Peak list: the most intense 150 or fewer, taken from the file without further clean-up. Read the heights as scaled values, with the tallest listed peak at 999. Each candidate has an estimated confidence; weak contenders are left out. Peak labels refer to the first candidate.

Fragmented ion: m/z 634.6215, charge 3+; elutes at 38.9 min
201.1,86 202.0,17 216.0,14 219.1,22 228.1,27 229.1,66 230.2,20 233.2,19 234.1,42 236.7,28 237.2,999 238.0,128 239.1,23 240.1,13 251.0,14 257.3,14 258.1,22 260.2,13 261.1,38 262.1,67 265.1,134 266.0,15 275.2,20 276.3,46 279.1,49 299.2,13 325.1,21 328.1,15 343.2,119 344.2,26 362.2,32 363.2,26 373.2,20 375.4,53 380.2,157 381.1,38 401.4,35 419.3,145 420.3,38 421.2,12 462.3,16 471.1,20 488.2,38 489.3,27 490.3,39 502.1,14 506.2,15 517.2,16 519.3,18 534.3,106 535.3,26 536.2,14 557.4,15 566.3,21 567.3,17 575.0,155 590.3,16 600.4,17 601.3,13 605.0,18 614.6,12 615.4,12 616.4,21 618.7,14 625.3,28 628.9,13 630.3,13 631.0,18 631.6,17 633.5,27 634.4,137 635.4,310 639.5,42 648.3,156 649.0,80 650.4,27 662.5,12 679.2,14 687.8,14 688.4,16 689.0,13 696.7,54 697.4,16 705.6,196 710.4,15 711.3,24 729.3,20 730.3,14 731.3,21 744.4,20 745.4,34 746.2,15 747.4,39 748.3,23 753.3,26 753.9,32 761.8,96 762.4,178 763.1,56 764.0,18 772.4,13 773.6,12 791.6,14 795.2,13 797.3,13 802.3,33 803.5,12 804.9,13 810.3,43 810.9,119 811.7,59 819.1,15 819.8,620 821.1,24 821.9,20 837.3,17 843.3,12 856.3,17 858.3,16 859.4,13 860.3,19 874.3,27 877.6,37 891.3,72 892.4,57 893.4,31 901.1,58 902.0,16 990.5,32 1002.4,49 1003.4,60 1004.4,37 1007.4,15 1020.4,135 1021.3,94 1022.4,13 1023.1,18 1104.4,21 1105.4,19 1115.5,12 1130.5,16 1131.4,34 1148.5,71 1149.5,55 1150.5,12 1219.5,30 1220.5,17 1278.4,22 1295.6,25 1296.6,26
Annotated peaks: 275.2 = y2; 419.3 = y4; 534.3 = y5; 648.3 = y6; 762.4 = y7; 891.3 = y8; 1020.4 = y9; 1148.5 = y10; 575.0 = y10^2; 1295.6 = y11; 705.6 = y12^2; 819.8 = y14^2; 901.1 = y15^2; 265.1 = b2; 380.2 = b3; 258.1 = y2-NH3; 237.2 = a2; 761.8 = y13^2 or b13-H2O^2; 381.1 = b3 iso1; 420.3 = y4 iso1; 535.3 = y5 iso1; 1021.3 = y9 iso1; 1149.5 = y10 iso1
Putative peptide: TYDLNFKEENNN[Deamidated]GSQK
Confidence: highly likely
Mods: deamidation on N12
Theoretical neutral mass: 1900.8439 Da
Mass error: -0.6 ppm
Share of listed intensity explained: 48%
Backbone bonds with an ion: 13 of 15
Measured neutral mass: 1900.843 Da
Order not fixed by the main ion series: G13-S14, Q15-K16

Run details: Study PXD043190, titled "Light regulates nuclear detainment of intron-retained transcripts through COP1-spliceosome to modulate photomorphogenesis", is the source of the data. Taxon: Arabidopsis thaliana. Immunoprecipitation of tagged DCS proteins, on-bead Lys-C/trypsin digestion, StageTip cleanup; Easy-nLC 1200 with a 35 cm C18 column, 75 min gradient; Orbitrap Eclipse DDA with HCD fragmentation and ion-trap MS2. Sample conditions: genotype: DCS6 overexpression (YFP tag); treatment: immunoprecipitation bait DCS6 (YFP tag). The protein sample was treated with trypsin for digestion. Fragmented using HCD. Low-resolution MS/MS; allow 0.5 m/z on fragment masses.